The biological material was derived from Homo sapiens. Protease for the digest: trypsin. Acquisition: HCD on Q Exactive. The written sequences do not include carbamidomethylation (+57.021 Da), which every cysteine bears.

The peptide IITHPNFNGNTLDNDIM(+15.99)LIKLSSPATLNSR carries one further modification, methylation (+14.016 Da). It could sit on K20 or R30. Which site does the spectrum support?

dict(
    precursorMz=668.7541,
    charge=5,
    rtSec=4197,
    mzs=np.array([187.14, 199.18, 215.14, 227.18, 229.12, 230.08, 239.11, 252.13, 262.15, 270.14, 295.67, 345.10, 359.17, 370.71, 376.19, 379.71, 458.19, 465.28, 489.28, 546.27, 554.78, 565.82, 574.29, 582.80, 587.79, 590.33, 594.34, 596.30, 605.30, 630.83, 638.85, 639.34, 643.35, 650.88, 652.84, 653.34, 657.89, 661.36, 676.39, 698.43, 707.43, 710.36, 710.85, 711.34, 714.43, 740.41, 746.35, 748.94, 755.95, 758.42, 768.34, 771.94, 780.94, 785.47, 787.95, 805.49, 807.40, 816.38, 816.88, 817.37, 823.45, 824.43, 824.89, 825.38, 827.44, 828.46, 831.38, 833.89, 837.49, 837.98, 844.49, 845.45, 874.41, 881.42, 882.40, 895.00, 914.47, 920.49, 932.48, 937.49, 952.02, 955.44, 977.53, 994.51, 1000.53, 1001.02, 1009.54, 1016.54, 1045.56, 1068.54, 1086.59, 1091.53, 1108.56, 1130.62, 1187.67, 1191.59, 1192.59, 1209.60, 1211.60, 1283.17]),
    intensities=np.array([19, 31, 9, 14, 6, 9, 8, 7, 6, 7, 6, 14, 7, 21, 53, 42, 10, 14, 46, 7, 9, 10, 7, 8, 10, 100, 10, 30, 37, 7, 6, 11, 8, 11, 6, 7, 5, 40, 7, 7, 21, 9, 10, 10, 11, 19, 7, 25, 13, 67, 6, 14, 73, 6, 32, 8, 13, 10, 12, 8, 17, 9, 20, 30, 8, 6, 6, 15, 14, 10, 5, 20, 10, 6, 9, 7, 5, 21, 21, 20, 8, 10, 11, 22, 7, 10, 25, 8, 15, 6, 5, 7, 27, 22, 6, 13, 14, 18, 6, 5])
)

There is a fit between y3 at 376.19, y5 at 590.33 and y7 at 758.42 and K20, and none between y3 at 376.19, y5 at 590.33 and y7 at 758.42 and R30. The site is K20, that is, IITHPNFNGNTLDNDIM(+15.99)LIK(+14.02)LSSPATLNSR.

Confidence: fairly confident
Peak labels:
IT-CO internal 187.14
a2 199.18
IT internal 215.14
b2 227.18
LD internal 229.12
DN internal 230.08
TH internal 239.11
PAT-H2O internal 252.13
y2 262.15
PAT internal 270.14
y5^2+ 295.67
DND internal 345.10
y3-NH3 359.17
y7-H2O^2+ 370.71
y3 376.19
y7^2+ 379.71
LDND internal 458.19
b4 465.28
y4 489.28
b10-NH3^2+ 546.27
b10^2+ 554.78
y5 590.33
y11^2+ 594.34
b11-H2O^2+ 596.30
b11^2+ 605.30
y6-H2O 643.35
y12^2+ 650.88
b12-H2O^2+ 652.84
b12-NH3^2+ 653.34
y6 661.36
b6 676.39
y13^2+ 707.43
b13-H2O^2+ 710.36
b13-NH3^2+ 710.85
y7-H2O 740.41
y14-CH4SO^2+ 748.94
y7 758.42
y14-H2O^2+ 771.94
y14^2+ 780.94
b7 823.45
b15-H2O^2+ 824.89
b15-NH3^2+ 825.38
y8-H2O 827.44
b15^2+ 833.89
y15^2+ 837.49
y8 845.45
y16^2+ 895.00
y9-H2O 914.47
y9 932.48
b8 937.49
y17^2+ 952.02
b17-NH3^2+ 955.44
y18-CH4SO^2+ 977.53
b9 994.51
y18-H2O^2+ 1000.53
y18-NH3^2+ 1001.02
y18^2+ 1009.54
y10 1045.56
b10-NH3 1091.53
b10 1108.56
y11 1187.67
b11-H2O 1191.59
b11-H2O M+1 1192.59
b11 1209.60
b23-NH3^2+ 1283.17